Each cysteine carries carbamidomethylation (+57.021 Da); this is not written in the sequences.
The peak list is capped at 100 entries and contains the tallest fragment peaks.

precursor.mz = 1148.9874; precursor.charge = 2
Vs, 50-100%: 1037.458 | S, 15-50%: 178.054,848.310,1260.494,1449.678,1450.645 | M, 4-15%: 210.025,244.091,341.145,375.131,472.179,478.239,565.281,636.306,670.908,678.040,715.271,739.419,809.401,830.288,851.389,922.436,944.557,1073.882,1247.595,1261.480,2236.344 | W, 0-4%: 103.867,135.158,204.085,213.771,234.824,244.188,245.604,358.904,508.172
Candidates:
1) SRSFSASQADPLSDPDQMNED [0.90]
Modified residues: none | Backbone bonds with an ion: 9 of 20 | Protein match: Pro-glucagon (GCG, P01275) | Precursor neutral mass: 2295.960 Da | Order taken from the database: S1-F4, S7-Q8, P11-L12, S13-D14, P15-Q17, M18-D21
Labelled peaks: 244.091: int(DQ), 341.145: int(PDQ), 375.131: int(DQM), 478.239: b4, 508.172: y4, 565.281: b5, 636.306: b6, 715.271: int(PDQMNE), 830.288: y7-H2O, 848.310: y7, 851.389: b8, 922.436: b9, 1037.458: b10, 1247.595: b12, 1260.494: y11, 1449.678: b14

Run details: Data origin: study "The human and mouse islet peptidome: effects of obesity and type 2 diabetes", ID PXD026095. Species in the dataset: Homo sapiens and Mus musculus. Keep in mind that nobody digested this sample with a protease before measuring it. Spectrometer: Q Exactive.